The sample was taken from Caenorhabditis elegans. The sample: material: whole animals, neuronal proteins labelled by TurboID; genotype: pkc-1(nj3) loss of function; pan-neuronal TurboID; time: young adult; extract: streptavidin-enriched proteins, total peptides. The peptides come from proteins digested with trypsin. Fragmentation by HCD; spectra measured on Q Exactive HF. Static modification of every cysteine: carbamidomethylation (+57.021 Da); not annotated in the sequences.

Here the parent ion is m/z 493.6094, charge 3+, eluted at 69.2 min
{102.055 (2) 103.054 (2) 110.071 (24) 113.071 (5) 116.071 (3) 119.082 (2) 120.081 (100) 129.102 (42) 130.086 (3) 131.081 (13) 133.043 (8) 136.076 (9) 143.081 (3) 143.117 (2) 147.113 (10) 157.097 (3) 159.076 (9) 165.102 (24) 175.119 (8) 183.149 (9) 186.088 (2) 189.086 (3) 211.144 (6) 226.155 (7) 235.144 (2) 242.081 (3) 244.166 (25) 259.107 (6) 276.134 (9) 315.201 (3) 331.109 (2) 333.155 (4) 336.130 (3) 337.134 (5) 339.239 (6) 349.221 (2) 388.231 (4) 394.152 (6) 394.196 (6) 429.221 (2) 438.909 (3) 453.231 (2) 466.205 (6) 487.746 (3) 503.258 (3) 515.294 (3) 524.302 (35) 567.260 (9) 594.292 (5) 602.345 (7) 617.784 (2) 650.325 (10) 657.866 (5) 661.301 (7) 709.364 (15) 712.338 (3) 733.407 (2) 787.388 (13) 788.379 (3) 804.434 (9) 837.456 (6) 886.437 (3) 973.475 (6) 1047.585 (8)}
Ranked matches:
- FQGVPLKGEAHAPK [0.99]
Modifications: none; Bonds covered: 8 of 13; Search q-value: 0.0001; Organism: Caenorhabditis elegans
Peak assignments: E immonium at 102.055 | H immonium at 110.071 | F immonium at 120.081 | y(1)-H2O at 129.102 | y(1)-NH3 at 130.086 | y(1) at 147.113 | int. GV at 157.097 | int. PL-CO at 183.149 | int. QG at 186.088 | int. PL at 211.144 | y(2)-H2O at 226.155 | y(2) at 244.166 | b(2)-NH3 at 259.107 | b(2) at 276.134 | y(3) at 315.201 | b(3) at 333.155 | int. PLK at 339.239 | y(10)-H2O++ at 515.294 | y(10)++ at 524.302 | y(12)++ at 602.345 | y(13)-NH3++ at 657.866 | y(7) at 709.364 | y(8) at 837.456 | y(10) at 1047.585
Apparently also in the isolation window: ASSTCSVHFDNVR (3+, m/z 493.89): b(2) at 159.076 | y(1) at 175.119 | y(3) at 388.231 | y(4) at 503.258 | y(5) at 650.325 | y(6) at 787.388